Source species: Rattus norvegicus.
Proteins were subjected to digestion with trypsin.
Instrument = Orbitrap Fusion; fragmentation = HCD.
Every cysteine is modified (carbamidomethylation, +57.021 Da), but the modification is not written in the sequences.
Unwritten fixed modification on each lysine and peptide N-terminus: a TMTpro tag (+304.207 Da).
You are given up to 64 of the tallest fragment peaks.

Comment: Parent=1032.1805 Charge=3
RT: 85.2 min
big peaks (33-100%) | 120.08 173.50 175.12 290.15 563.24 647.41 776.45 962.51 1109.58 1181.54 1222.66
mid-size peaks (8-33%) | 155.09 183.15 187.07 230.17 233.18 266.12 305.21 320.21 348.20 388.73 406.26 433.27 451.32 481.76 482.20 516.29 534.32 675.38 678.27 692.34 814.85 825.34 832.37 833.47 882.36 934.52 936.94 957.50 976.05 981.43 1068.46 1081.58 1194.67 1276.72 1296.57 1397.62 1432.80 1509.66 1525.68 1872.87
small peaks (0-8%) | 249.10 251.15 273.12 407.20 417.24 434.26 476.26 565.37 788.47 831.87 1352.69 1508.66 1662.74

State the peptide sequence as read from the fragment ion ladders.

Precursor m/z = 1032.1805, charge = 3+, neutral mass = 3093.520 Da.

The y-ion series, read from the C-terminus, with a start of 19.018 (water plus a proton):
y1 175.12: +156.10 = R
y2 290.15: +115.03 = D
y(n) 563.24: +273.09 = an open gap
y(n) 678.27: +115.03 = D
y(n) 825.34: +147.07 = F
y(n) 882.36: +57.02 = G
y(n) 981.43: +99.07 = V
y(n) 1068.46: +87.03 = S
y(n) 1181.54: +113.08 = L/I
y(n) 1296.57: +115.03 = D
y(n) 1397.62: +101.05 = T
y(n) 1525.68: +128.06 = Q
y(n) 1662.74: +137.06 = H
y(n) 1872.87: +210.13 = a gap, perhaps L/I + P
From the last y ion to the whole peptide (MH+): 1221.66 = an open gap

b series, read from the N-terminus, beginning at a proton (1.007):
b1 433.27: +432.26 = Q with the terminal +304.21
b2 534.32: +101.05 = T
b3 647.41: +113.09 = L/I
b4 776.45: +129.04 = E
b5 833.47: +57.02 = G
b6 962.51: +129.04 = E
b7 1109.58: +147.07 = F
b8 1222.66: +113.08 = L/I
b10 1432.80: +210.14 = a gap, perhaps L/I + P

Result: QTLEGEFL<210.14>HQTDLSVGFD<273.09>DR, incomplete where a mass is shown. Mass does not tell L from I, so L stands for either.

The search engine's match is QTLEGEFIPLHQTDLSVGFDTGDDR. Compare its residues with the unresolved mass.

210.14 = PL (calculated 210.137)
273.09 = TGD (calculated 273.096)
The whole peptide comes to 3093.522 Da, against 3093.520 measured.

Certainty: 0.99
Fragment assignments: 962.51 b6+; 563.24 y5+; 1109.58 b7+; 290.15 y2+; 175.12 y1+; 1222.66 b8+; 120.08 immonium F; 776.45 b4+; 647.41 b3+; 1181.54 y11+; 433.27 b1+; 266.12 HQ internal; 882.36 y8+; 1068.46 y10+; 1397.62 y13+; 534.32 b2+; 348.20 PLH internal; 833.47 b5+; 305.21 whole tag; 1081.58 a7+; 187.07 EG internal; 1525.68 y14+; 1872.87 y17+; 678.27 y6+; 934.52 a6+; 936.94 y17++; 981.43 y9+; 692.34 PLHQTD internal; 1509.66 y14-NH3+ iso1; 1296.57 y12+; 1432.80 b10+; 482.20 HQTD internal; 957.50 b14++; 1194.67 a8+; 825.34 y7+; 1662.74 y15+; 273.12 y2-NH3+; 1508.66 y14-NH3+; 476.26 PLHQ internal; 251.15 LH internal; 831.87 y15++